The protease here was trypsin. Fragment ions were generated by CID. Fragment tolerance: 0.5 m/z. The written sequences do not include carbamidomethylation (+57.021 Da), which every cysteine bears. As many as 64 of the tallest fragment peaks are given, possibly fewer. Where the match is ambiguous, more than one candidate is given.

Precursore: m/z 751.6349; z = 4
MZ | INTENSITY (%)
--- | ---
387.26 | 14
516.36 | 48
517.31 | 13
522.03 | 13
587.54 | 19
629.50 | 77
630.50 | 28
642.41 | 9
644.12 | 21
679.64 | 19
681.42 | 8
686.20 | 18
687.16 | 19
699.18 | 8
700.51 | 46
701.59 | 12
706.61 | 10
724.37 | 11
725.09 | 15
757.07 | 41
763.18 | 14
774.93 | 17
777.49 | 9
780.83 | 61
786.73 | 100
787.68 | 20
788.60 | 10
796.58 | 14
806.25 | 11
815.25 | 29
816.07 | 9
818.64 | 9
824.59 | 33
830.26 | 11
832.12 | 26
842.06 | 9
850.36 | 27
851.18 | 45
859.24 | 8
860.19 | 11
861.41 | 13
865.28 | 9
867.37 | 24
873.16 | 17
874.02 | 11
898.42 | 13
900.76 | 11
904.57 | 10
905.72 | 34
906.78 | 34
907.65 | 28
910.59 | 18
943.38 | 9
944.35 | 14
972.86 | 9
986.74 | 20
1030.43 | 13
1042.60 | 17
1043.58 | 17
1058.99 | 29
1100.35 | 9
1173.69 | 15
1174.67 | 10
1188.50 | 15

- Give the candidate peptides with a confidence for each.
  {"AWIDKAEEVMLAEENKNSGTSALEVLR": "very high"}

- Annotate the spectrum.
  387.26 is y3, 516.36 is y4, 517.31 is y4+i, 522.03 is b9²⁺, 587.54 is b10²⁺, 629.50 is y5, 630.50 is y5+i, 644.12 is b11²⁺, 679.64 is b12²⁺, 700.51 is y6, 701.59 is y6+i, 943.38 is b8, 986.74 is b17²⁺, 1042.60 is b9, 1173.69 is b10, 1174.67 is b10+i, 1188.50 is b22²⁺